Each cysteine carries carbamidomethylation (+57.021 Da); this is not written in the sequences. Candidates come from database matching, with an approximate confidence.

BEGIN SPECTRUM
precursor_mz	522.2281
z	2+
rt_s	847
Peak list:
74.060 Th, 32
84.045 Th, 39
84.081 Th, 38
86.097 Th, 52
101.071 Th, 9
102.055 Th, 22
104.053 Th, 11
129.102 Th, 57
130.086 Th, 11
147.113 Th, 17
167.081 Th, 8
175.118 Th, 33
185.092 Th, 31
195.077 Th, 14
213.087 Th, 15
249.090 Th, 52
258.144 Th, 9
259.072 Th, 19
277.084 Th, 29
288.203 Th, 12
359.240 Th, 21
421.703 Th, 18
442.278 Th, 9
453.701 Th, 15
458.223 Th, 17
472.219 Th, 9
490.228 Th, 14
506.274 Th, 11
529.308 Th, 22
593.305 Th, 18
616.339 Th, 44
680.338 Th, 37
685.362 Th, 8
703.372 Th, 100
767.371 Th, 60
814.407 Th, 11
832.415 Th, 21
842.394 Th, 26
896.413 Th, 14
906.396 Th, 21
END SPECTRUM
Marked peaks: immonium E-H2O (84.045); immonium L/I (86.097); immonium E (102.055); immonium M (104.053); y1 (175.118); b2-CH4SO (213.087); a2 (249.090); b2-H2O (259.072); b2 (277.084); y2 (288.203); y3 (359.240); y4-CH4SO (442.278); p-CH4SO^2+ (490.228); y4 (506.274); y5-CH4SO (529.308); y5 (593.305); y6-CH4SO (616.339); y6 (680.338); y7-CH4SO (703.372); y7 (767.371); y8-CH4SO (832.415); y8 (896.413)
ID: M[+15.9949]ESSSM[+15.9949]ALR
How sure: 99%
Chemical formula: C39H70N12O17S2; Explained intensity: 65%; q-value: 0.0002; Protein: Guanylate cyclase (MEDL_20073, A0A8S3RGD5); Residues: 1565-1573; Stretches of unproven order: none

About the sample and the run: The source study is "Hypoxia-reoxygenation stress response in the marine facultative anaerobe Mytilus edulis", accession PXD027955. Sampled organism(s): Mytilus edulis. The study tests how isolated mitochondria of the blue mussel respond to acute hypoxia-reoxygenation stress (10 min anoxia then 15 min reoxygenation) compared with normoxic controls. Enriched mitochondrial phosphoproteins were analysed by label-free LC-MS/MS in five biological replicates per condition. Sample conditions: material: digestive gland mitochondria; extract: phosphoprotein enrichment; treatment: normoxic control. Digestion protease: trypsin. Instrument of acquisition: Q Exactive.